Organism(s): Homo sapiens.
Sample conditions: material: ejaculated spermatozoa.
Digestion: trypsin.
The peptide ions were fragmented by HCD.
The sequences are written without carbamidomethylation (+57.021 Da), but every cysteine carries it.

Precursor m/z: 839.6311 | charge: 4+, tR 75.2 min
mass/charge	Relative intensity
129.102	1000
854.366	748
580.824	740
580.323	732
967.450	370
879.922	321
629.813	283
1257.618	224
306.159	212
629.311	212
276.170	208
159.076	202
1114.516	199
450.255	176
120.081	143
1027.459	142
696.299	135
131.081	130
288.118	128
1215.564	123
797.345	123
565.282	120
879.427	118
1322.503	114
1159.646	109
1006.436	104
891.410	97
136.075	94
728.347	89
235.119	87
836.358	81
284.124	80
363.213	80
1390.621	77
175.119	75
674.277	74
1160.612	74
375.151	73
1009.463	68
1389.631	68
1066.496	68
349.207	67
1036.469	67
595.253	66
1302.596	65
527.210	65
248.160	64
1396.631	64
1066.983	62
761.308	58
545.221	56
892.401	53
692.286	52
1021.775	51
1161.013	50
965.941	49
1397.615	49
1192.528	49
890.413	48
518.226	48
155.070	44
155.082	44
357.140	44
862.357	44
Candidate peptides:
#1 FKPGESFGGETSNSGDPHKGFSVDYYN[Deamidated]TTTK - 99%
Mods: deamidation on N27
Molecular formula: C148H211N37O53
Calculated monoisotopic mass: 3354.4953 Da
Explained intensity: 37%
Source protein: A-kinase anchor protein 3 (AKAP3, O75969)
Precursor neutral mass: 3354.495 Da
Assigned peaks:
immonium F	120.081
y1-H2O	129.102
immonium Y	136.075
y2	248.160
b2	276.170
int. PGE	284.124
int. GET	288.118
y3	349.207
int. SGDP	357.140
int. PHK	363.213
int. GETS	375.151
y4	450.255
int. PGESF	518.226
y5	565.282
y6	728.347
y15²⁺	879.922
b9-NH3	890.413
y7	891.410
y17²⁺	965.941
y8	1006.436
y18²⁺	1009.463
y29³⁺	1027.459
b10	1036.469
y19²⁺	1066.496
y10	1192.528
y26-NH3²⁺	1390.621
y12	1396.631